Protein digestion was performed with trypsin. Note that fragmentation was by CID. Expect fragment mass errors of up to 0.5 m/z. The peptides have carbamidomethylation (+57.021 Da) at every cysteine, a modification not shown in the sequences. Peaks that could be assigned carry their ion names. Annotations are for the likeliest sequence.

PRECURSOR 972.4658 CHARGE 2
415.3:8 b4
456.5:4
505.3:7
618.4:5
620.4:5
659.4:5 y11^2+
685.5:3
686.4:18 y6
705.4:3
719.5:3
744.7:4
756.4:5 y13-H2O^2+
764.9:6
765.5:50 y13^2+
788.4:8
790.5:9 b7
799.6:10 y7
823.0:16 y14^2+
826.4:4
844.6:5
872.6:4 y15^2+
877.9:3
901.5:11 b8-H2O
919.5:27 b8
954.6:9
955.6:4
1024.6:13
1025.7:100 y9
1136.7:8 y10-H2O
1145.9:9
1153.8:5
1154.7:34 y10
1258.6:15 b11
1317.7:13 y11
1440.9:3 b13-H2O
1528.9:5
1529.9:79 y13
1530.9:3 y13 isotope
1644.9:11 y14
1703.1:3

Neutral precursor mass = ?
Take the m/z, subtract 1.00728, multiply what remains by 2, and you get 1942.917 Da.

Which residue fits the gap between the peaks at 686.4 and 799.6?
Gap of 113.2 observed, consistent with residue mass 113.1 for leucine or isoleucine (L/I).

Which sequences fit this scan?
ISVDPDYEPEISIEDSK[Label:13C(6)15N(2)] [0.99]

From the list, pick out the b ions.
b4, b7, b8 and b11.